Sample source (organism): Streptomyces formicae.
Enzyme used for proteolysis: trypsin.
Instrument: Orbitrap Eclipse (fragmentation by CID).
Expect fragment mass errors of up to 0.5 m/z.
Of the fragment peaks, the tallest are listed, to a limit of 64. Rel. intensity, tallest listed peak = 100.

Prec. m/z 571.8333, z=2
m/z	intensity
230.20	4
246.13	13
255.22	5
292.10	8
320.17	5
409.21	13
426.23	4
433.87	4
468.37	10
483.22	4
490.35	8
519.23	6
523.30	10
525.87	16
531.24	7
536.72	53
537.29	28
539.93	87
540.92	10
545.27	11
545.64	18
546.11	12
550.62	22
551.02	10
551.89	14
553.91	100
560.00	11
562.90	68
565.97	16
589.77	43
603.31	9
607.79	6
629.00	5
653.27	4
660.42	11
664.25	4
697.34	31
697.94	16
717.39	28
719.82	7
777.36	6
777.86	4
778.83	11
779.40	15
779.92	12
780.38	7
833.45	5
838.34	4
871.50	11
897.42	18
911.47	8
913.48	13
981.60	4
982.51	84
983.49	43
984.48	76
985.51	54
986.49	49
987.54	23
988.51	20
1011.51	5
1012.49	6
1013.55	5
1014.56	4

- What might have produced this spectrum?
  (tmtpro)-GQLGGPGPR
Assignment confidence: confident, 99%

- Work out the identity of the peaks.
  255.22 y2-NH3
409.21 y4-NH3
426.23 y4
483.22 y5
490.35 b2
523.30 y6-NH3
562.90 p-H2O^2
603.31 b3
653.27 y7
660.42 b4
717.39 b5
871.50 b7